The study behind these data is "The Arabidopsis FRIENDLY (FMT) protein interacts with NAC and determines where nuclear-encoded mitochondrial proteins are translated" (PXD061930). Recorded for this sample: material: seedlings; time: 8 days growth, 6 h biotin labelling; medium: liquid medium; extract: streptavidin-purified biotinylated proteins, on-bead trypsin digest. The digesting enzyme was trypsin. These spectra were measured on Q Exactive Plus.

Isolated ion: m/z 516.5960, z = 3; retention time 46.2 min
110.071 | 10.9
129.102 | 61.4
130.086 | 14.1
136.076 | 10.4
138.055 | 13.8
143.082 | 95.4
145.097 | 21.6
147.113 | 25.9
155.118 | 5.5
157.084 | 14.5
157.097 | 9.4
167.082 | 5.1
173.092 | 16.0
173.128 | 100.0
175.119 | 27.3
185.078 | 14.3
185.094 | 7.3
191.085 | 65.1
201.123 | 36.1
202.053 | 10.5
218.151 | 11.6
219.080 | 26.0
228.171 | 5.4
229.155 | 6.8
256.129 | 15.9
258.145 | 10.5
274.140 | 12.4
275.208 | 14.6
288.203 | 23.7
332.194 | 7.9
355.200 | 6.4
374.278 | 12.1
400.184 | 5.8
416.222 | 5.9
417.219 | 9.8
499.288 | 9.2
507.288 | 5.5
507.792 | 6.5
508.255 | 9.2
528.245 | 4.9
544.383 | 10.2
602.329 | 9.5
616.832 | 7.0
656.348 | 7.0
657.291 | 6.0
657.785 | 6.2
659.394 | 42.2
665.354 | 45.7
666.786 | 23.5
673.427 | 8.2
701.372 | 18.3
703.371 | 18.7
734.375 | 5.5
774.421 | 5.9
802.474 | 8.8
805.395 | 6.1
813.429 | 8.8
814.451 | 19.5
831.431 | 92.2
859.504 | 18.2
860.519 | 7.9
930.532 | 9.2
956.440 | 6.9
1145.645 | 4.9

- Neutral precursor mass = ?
  It comes to 1546.766 Da, via (m/z − 1.00728) × 3.

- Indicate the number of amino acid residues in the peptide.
  14 residues long.

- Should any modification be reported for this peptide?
  No.

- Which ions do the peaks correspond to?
  147.113: y1, 275.208: y2, 374.278: y3, 544.383: y5, 673.427: y6, 802.474: y7, 930.532: y8, 616.832: y11++, 665.354: y12++, 219.080: b2, 129.102: y1-H2O, 130.086: y1-NH3, 656.348: y12-H2O++, 191.085: a2, 400.184: internal PSSQ, 528.245: internal PSSQQ

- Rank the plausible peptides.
  SMPSSQQEEAVVKK
Match confidence: firm
Likely co-fragmented peptide: TVGATALNER, charge 2, m/z 516.28; its peaks: 175.119: y1, 201.123: b2, 258.145: b3, 602.329: y5, 703.371: y6, 831.431: y8